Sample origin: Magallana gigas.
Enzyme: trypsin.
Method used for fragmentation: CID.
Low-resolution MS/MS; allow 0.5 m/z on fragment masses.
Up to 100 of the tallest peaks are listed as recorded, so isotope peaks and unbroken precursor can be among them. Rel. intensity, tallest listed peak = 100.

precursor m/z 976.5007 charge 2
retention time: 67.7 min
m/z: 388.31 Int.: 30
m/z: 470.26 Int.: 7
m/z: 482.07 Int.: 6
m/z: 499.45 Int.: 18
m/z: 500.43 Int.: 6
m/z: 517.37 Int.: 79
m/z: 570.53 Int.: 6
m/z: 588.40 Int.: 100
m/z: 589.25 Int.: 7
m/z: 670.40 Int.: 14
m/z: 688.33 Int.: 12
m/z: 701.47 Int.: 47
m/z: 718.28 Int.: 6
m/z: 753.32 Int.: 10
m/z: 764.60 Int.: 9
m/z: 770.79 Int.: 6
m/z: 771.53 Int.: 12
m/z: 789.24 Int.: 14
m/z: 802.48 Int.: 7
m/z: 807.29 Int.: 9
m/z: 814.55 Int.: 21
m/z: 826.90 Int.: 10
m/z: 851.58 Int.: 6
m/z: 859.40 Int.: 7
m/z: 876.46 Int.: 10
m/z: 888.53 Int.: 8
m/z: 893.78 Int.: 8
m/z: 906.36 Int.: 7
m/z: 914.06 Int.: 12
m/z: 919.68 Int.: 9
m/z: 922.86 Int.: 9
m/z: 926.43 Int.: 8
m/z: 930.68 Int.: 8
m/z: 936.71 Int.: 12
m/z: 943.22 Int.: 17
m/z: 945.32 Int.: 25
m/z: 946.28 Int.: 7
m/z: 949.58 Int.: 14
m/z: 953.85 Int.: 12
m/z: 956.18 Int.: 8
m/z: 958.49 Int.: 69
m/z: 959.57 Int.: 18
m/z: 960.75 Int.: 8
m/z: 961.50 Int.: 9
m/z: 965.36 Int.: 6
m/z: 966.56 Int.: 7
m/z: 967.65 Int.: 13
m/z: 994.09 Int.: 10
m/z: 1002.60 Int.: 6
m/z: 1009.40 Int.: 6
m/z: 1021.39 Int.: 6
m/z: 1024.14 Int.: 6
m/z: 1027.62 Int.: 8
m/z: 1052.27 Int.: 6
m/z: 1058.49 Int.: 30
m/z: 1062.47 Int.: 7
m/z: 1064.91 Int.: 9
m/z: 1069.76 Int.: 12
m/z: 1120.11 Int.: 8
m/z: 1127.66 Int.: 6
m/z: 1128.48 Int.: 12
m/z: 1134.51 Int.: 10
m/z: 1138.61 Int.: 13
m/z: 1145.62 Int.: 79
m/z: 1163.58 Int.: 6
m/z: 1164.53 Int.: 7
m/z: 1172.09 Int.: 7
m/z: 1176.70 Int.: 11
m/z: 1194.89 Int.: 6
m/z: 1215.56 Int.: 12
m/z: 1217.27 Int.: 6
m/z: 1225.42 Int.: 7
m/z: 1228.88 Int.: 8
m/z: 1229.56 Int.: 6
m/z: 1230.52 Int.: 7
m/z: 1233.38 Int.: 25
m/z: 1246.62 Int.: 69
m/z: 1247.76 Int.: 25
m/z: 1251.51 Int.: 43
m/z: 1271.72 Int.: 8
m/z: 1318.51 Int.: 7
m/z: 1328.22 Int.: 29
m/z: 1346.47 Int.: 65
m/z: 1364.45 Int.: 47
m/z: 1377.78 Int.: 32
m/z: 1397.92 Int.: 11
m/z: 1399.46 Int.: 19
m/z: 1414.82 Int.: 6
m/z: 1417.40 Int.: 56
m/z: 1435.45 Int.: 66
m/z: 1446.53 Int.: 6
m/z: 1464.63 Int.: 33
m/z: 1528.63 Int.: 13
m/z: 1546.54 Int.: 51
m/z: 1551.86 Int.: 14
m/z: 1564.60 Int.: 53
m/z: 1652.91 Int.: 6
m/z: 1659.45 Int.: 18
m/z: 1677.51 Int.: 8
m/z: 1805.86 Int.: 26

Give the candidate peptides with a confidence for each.
VTVTSSMTSDELLAELQK (99%)

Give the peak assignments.
388.31 y3
470.26 b5-H2O
517.37 y4
588.40 y5
589.25 y5 isotope
688.33 b7-H2O
701.47 y6
789.24 b8-H2O
807.29 b8
814.55 y7
826.90 y15 2+
876.46 b9-H2O or y16 2+
926.43 y8-NH3
967.65 p-H2O 2+
1009.40 b10
1058.49 y9
1127.66 y10-H2O
1128.48 y10-NH3
1138.61 b11
1145.62 y10
1229.56 y11-NH3
1246.62 y11
1247.76 y11 isotope
1251.51 b12
1364.45 b13
1377.78 y12
1435.45 b14
1464.63 y13
1551.86 y14
1564.60 b15
1652.91 y15
1805.86 b17

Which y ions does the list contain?
y3, y4, y5, y6, y7, y9, y10, y11, y12, y13, y14 and y15.

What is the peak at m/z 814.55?
Assignment for m/z 814.55: y7, i.e. the last 7 residues (LLAELQK), charge 1+.

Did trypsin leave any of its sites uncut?
Missed sites: 0.